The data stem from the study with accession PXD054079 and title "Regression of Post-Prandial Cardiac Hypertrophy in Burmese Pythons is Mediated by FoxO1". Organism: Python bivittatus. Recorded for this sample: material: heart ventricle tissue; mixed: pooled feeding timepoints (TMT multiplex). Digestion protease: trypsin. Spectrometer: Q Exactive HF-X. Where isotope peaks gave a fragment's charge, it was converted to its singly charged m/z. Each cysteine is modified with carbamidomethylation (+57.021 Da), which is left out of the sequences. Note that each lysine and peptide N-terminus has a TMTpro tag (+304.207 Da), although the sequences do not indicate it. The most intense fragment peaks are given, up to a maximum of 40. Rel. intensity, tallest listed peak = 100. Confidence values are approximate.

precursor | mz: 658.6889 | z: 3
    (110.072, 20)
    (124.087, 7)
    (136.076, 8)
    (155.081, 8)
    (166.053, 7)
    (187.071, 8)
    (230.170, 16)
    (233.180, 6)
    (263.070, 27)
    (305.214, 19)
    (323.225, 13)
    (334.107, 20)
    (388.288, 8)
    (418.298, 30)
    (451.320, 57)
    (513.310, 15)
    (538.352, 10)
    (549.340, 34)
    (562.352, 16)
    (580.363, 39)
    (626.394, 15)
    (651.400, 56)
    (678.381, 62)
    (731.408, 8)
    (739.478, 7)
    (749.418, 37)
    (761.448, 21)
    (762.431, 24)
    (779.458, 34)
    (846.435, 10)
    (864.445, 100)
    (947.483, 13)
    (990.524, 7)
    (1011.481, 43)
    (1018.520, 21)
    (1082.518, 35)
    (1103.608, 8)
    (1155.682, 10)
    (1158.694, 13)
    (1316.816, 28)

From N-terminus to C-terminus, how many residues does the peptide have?
It has 12 residues.

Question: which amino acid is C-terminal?
Residue: lysine (K).

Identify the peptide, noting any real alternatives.
1) LMEADM[Oxidation]AIQAEK (near certain)

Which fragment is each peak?
187.07 -> internal AD | 263.07 -> internal DM[Oxidation] | 305.21 -> tag ion | 334.11 -> internal ADM[Oxidation] | 418.30 -> b1+ | 451.32 -> y1+ | 549.34 -> b2+ | 562.35 -> y2-H2O+ | 580.36 -> y2+ | 651.40 -> y3+ | 678.38 -> b3+ | 731.41 -> b4-H2O+ | 749.42 -> b4+ | 761.45 -> y4-H2O+ | 762.43 -> y4-NH3+ | 779.46 -> y4+ | 846.44 -> b5-H2O+ | 864.45 -> b5+ | 947.48 -> b6-CH4SO+ | 1011.48 -> b6+ | 1018.52 -> b7-CH4SO+ | 1082.52 -> b7+

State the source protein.
Spectrin beta chain, erythrocytic-like (LOC103067093, A0A9F2WA83), residues 293 to 304.